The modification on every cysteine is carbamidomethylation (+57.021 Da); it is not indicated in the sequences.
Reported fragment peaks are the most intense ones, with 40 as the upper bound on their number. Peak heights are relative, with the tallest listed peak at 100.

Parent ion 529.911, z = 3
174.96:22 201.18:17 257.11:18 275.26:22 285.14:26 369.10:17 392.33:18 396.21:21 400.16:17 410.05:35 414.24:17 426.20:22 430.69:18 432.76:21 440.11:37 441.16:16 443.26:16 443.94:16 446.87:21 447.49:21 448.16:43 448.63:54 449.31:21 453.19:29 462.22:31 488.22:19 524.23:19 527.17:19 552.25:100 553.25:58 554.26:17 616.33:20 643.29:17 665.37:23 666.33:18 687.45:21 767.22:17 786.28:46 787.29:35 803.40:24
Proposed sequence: HFEEQDHIVYDR
Reliability: 99%
Other contenders: none
Modified residues: none
Formula: C70H98N20O23
Share of listed intensity explained: 35%
Cleavages seen: 7 of 11
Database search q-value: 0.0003
Species: Trichodesmium erythraeum
Residues whose order the peaks leave open: H1-F2, E4-D6, Y10-D11
Fragment ions: y1 at 174.96 | a2 at 257.11 | b2 at 285.14 | b3-H2O at 396.21 | b3 at 414.24 | y3 at 453.19 | b7++ at 462.22 | p-H2O+++ at 524.23 | y4 at 552.25 | a5 or y10-H2O++ at 643.29 | y5 at 665.37 | b6 at 786.28

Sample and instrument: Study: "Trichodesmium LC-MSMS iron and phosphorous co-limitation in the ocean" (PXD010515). Sample source (organism): Trichodesmium erythraeum IMS101. Experimental condition: strain: IMS101. Peptides were produced with trypsin as the protease. Instrument used: Orbitrap Fusion. Fragments were measured at unit resolution, so match them within 0.5 m/z.